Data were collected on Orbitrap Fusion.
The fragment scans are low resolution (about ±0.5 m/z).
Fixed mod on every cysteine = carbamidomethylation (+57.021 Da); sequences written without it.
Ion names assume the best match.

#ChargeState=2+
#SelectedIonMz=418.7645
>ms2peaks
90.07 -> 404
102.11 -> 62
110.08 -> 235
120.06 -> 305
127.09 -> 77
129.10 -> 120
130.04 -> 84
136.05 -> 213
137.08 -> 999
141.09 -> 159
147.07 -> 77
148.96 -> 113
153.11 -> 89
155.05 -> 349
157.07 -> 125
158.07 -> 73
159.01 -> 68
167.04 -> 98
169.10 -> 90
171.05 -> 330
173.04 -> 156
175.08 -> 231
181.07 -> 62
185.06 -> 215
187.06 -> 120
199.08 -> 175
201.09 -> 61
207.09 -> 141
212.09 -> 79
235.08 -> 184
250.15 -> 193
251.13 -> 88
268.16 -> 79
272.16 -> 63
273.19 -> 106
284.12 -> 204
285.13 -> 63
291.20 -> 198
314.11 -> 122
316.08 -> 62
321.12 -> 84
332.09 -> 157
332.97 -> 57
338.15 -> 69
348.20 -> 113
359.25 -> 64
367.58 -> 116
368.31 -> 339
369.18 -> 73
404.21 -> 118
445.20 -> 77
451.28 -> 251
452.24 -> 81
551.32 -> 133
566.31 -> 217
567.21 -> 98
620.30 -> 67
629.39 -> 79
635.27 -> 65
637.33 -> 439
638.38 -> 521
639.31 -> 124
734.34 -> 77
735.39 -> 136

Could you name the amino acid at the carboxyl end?
Residue: lysine (K).

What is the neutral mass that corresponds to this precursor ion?
835.514 Da, found by subtracting 1.00728 from the m/z and multiplying the difference by 2.

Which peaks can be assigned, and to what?
  120.06 imm. F
  137.08 y(1)-H2O
  155.05 y(1)
  171.05 a(2)
  181.07 b(2)-H2O
  199.08 b(2)
  268.16 b(3)-H2O
  273.19 y(2)-H2O
  291.20 y(2)
  368.31 y(6)++
  404.21 y(3)
  551.32 y(4)
  620.30 y(5)-H2O
  638.38 y(5)
  639.31 y(5) iso1
  735.39 y(6)

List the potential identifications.
TPSFLK(+8.01)K(+8.01) [99%]

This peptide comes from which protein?
Beta-adducin (ADD2, P35612), residues 711 to 717; number of other genes with the same peptide: 2.

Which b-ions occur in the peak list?
b2.

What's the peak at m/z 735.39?
m/z 735.39 corresponds to y(6), i.e. the last 6 residues (PSFLKK), charge 1+.

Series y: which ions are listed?
y1, y2, y3, y4, y5 and y6.